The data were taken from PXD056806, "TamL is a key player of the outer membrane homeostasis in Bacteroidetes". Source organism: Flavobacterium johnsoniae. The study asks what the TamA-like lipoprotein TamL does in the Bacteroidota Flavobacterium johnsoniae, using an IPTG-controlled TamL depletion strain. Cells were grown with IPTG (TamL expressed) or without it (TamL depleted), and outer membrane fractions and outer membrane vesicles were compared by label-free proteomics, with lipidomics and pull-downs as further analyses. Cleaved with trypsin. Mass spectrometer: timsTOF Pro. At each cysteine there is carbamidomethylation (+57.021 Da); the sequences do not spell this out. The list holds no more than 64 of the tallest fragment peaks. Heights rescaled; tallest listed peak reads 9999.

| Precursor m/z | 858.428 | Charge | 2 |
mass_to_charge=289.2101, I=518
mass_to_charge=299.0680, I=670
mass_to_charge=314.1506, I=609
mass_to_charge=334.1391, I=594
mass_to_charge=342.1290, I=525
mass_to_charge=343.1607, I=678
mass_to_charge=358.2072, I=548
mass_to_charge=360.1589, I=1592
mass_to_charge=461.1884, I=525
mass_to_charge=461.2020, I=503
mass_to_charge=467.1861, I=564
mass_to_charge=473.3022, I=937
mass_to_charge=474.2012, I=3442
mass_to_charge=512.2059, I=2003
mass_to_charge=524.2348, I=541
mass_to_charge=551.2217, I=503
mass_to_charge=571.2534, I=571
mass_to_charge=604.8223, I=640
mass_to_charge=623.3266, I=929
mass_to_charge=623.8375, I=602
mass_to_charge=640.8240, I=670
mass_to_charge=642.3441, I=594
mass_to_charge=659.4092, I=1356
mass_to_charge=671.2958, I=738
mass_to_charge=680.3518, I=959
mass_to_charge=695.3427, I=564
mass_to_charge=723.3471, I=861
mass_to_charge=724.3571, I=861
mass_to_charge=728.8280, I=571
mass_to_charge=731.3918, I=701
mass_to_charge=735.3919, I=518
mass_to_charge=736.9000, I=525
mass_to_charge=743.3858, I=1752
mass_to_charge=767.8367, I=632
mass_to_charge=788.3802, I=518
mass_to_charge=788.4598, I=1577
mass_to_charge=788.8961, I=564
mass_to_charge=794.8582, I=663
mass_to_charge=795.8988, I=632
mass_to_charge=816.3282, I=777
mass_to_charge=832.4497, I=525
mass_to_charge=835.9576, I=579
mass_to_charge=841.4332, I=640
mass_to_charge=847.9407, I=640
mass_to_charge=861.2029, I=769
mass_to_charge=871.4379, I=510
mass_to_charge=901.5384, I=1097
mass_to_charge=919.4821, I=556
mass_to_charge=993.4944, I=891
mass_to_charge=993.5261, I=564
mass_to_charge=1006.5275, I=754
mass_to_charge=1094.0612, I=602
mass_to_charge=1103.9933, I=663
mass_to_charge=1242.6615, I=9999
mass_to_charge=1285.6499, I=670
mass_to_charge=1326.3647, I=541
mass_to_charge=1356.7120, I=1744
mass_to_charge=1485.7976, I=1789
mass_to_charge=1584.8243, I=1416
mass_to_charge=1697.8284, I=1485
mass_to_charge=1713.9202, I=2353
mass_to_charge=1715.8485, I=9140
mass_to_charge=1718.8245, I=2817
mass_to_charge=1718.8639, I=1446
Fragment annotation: 342.1290 -> internal-PED, 343.1607 -> internal-DIN, 360.1589 -> b(3)+, 473.3022 -> y(4)+, 474.2012 -> b(4)+, 571.2534 -> b(5)+, 659.4092 -> y(6)+, 735.3919 -> y(13)++, 788.4598 -> y(7)+, 901.5384 -> y(8)+, 1242.6615 -> y(11)+, 1356.7120 -> y(12)+, 1584.8243 -> y(14)+, 1715.8485 -> precursor+
Rank 1: MDINPEDIESVNVLK
Chance of being right: 99%
Runners-up: -
Chemical formula: C73H122N18O27S
Monoisotopic mass: 1714.8448 Da
Explained intensity: 46%
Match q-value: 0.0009
Species: Flavobacterium johnsoniae
Peptide ends: one end was not made by the enzyme
Residues whose order the peaks leave open: E6-D7, S10-V11, N12-K15